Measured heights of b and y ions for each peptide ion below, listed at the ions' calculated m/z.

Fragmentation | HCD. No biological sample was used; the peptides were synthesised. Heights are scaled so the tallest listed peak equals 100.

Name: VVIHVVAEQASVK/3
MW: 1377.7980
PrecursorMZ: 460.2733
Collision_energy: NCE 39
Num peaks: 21
147.113 81 y_1
199.144 31 b_2
225.147 3 b_4^2+
246.181 33 y_2
274.681 5 b_5^2+
312.228 3 b_3
333.213 50 y_3
404.250 50 y_4
424.255 1 b_8^2+
449.287 100 b_4
532.309 23 y_5
534.296 28 y_10^2+
548.355 47 b_5
647.424 12 b_6
661.352 19 y_6
718.461 7 b_7
732.389 33 y_7
831.457 49 y_8
847.504 2 b_8
930.525 32 y_9
1067.584 4 y_10

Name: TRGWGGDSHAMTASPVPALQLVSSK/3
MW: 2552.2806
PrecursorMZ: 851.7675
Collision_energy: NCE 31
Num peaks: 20
147.113 28 y_1
234.145 13 y_2
321.177 24 y_3
471.785 9 y_9^2+
477.712 77 b_9^2+
513.231 100 b_10^2+
533.329 16 y_5
578.751 27 b_11^2+
629.275 27 b_12^2+
708.310 24 b_14^2+
730.327 28 b_7
756.836 13 b_15^2+
806.370 29 b_16^2+
817.359 28 b_8
890.415 18 b_18^2+
942.562 70 y_9
1138.683 39 y_11
1160.579 8 b_23^2+
1225.715 26 y_12
1296.752 13 y_13

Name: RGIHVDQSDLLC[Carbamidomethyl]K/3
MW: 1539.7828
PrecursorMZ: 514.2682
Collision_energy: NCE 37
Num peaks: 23
147.113 19 y_1
214.130 2 b_2
232.640 41 b_4^2+
282.174 4 b_5^2+
307.143 63 y_2
327.214 38 b_3
339.688 52 b_6^2+
403.717 21 b_7^2+
420.228 17 y_3
447.233 12 b_8^2+
464.273 90 b_4
504.746 100 b_9^2+
533.312 10 y_4
561.289 6 b_10^2+
563.341 12 b_5
648.339 4 y_5
678.368 24 b_6
735.371 10 y_6
806.427 2 b_7
863.429 4 y_7
978.456 14 y_8
1008.486 33 b_9
1121.570 6 b_10

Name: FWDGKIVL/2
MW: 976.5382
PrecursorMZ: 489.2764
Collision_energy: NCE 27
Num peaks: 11
132.102 42 y_1
231.170 13 y_2
334.155 42 b_2
415.742 9 y_7^2+
449.182 9 b_3
529.371 21 y_5
634.298 11 b_5
644.398 100 y_6
747.382 21 b_6
830.477 35 y_7
846.451 20 b_7

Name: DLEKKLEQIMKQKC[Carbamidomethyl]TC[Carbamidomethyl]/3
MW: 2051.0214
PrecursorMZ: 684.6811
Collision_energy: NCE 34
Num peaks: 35
179.048 100 y_1
229.118 44 b_2
280.096 26 y_2
358.161 8 b_3
364.221 1 b_6^2+
412.691 6 y_6^2+
428.742 2 b_7^2+
440.127 12 y_3
478.212 8 y_7^2+
486.256 2 b_4
492.772 5 b_8^2+
549.314 3 b_9^2+
568.222 18 y_4
598.783 3 y_9^2+
614.351 6 b_5
614.834 2 b_10^2+
663.304 4 y_10^2+
678.881 2 b_11^2+
696.280 8 y_5
719.846 6 y_11^2+
727.435 5 b_6
742.911 3 b_12^2+
783.894 11 y_12^2+
806.958 3 b_13^2+
824.375 15 y_6
847.941 10 y_13^2+
856.477 4 b_7
886.974 2 b_14^2+
912.462 6 y_14^2+
937.497 2 b_15^2+
955.416 13 y_7
984.536 4 b_8
1068.500 3 y_8
1097.620 3 b_9
1228.661 2 b_10

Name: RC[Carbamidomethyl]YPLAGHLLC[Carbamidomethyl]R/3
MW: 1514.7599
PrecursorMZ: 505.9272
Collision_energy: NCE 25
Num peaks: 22
159.073 11 b_2^2+
175.119 18 y_1
289.131 27 b_4^2+
335.150 15 y_2
345.673 10 b_5^2+
349.692 56 y_5^2+
378.203 66 y_6^2+
381.192 8 b_6^2+
413.721 26 y_7^2+
448.234 69 y_3
478.232 100 b_8^2+
480.202 38 b_3
518.790 6 y_9^2+
534.774 41 b_9^2+
561.318 92 y_4
591.316 6 b_10^2+
690.339 34 b_5
698.377 20 y_5
755.398 31 y_6
761.376 28 b_6
818.398 72 b_7
826.435 32 y_7

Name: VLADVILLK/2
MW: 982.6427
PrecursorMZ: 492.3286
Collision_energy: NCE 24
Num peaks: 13
147.113 4 y_1
213.160 41 b_2
260.197 2 y_2
284.197 4 b_3
373.281 2 y_3
399.224 3 b_4
442.794 5 y_8^2+
486.365 3 y_4
498.292 1 b_5
585.433 4 y_5
700.460 13 y_6
771.497 100 y_7
884.582 16 y_8

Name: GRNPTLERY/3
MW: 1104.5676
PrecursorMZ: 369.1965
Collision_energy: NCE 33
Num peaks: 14
182.081 4 y_1
214.130 19 b_2
263.640 3 b_5^2+
290.658 1 y_4^2+
328.173 100 b_3
338.182 16 y_2
389.708 1 y_6^2+
425.226 1 b_4
467.225 45 y_3
526.273 9 b_5
580.309 92 y_4
639.357 1 b_6
681.357 10 y_5
778.409 1 y_6

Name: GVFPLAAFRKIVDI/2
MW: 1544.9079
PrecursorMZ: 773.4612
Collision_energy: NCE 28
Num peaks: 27
132.102 1 y_1
157.097 4 b_2
247.129 2 y_2
304.166 9 b_3
346.197 2 y_3
401.218 4 b_4
514.302 2 b_5
516.814 2 y_9^2+
544.324 1 b_10^2+
573.356 1 y_10^2+
585.340 4 b_6
587.376 1 y_5
600.866 13 b_11^2+
621.882 100 y_11^2+
650.400 11 b_12^2+
656.377 2 b_7
695.416 46 y_12^2+
707.914 20 b_13^2+
743.477 2 y_6
890.546 5 y_7
961.583 12 y_8
1032.620 11 y_9
1087.641 2 b_10
1145.704 5 y_10
1200.725 3 b_11
1242.757 30 y_11
1389.825 2 y_12

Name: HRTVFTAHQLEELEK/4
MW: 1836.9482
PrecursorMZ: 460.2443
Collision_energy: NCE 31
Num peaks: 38
147.113 71 y_1
147.587 8 b_2^2+
198.111 10 b_3^2+
247.645 15 b_4^2+
276.155 29 y_2
294.167 5 b_2
317.503 16 b_8^3+
321.180 14 b_5^2+
360.190 88 b_9^3+
371.703 23 b_6^2+
380.708 3 y_6^2+
389.239 30 y_3
395.215 4 b_3
397.884 10 b_10^3+
407.222 35 b_7^2+
440.898 22 b_11^3+
444.737 7 y_7^2+
475.751 58 b_8^2+
483.913 22 b_12^3+
494.283 16 b_4
513.267 16 y_8^2+
518.282 28 y_4
539.781 67 b_9^2+
548.785 8 y_9^2+
567.637 5 y_14^3+
596.323 31 b_10^2+
599.309 14 y_10^2+
647.325 51 y_5
660.844 52 b_11^2+
672.843 14 y_11^2+
725.365 100 b_12^2+
742.399 14 b_6
760.409 52 y_6
781.907 7 b_13^2+
813.437 70 b_7
888.467 14 y_7
950.495 9 b_8
1025.526 3 y_8

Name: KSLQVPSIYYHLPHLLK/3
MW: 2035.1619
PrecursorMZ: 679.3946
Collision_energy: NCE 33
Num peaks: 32
147.113 28 y_1
216.134 7 b_2
260.197 26 y_2
329.218 5 b_3
373.281 14 y_3
429.271 11 y_7^2+
457.277 2 b_4
510.340 12 y_4
510.803 6 y_8^2+
556.345 28 b_5
592.335 6 y_9^2+
607.393 100 y_5
648.877 2 y_10^2+
658.854 22 b_11^2+
692.393 5 y_11^2+
715.396 14 b_12^2+
720.477 29 y_6
740.430 19 b_7
740.919 39 y_12^2+
763.922 8 b_13^2+
790.453 10 y_13^2+
832.451 24 b_14^2+
853.514 31 b_8
857.536 31 y_7
888.993 5 b_15^2+
945.535 3 b_16^2+
1016.578 18 b_9
1020.599 18 y_8
1179.641 19 b_10
1183.662 15 y_9
1429.784 3 b_12
1480.831 21 y_12